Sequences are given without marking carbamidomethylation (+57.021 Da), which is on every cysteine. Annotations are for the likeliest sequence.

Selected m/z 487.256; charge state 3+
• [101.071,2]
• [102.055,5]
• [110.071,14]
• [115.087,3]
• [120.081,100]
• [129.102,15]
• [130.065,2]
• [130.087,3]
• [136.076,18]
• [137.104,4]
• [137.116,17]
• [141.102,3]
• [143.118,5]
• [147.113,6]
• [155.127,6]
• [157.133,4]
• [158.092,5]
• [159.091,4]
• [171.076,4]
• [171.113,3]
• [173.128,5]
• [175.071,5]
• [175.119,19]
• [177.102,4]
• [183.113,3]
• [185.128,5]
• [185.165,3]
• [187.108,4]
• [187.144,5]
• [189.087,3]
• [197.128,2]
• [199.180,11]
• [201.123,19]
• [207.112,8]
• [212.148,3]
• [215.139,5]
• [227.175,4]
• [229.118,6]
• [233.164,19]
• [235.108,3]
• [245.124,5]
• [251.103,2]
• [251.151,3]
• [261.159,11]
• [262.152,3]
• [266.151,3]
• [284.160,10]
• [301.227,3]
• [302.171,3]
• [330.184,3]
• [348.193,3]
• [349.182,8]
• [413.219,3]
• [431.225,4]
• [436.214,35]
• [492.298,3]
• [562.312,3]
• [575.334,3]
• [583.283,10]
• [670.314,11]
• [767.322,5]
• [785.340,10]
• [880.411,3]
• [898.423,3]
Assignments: 175.119 (y1), 262.152 (y2), 349.182 (y3), 436.214 (y4), 583.283 (y5), 670.314 (y6), 785.340 (y7), 898.423 (y8), 261.159 (b2), 348.193 (b3), 158.092 (y1-NH3), 245.124 (y2-NH3), 880.411 (y8-H2O), 330.184 (b3-H2O), 431.225 (b4-H2O), 233.164 (a2), 171.076 (internal-ST-H2O), 173.128 (internal-LS-CO), 175.071 (internal-SS), 183.113 (internal-LS-H2O), 187.144 (internal-TL-CO), 189.087 (internal-ST), 197.128 (internal-TL-H2O), 199.180 (internal-LL-CO), 201.123 (internal-LS), 207.112 (internal-SF-CO), 215.139 (internal-TL), 227.175 (internal-LL), 229.118 (internal-LD), 235.108 (internal-SF), 284.160 (internal-LST-H2O), 302.171 (internal-LST), 120.081 (imm F)
Top hit: FLSTLLDSFSSSR
Estimated confidence: confident, 99%
PTMs: none | Molecular formula: C65H102N16O22 | Explained intensity: 68% | Bonds covered: 10 of 12 | Taxon: Homo sapiens

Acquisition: Sample species: Homo sapiens. The protease here was trypsin. For these spectra the fragmentation method was HCD.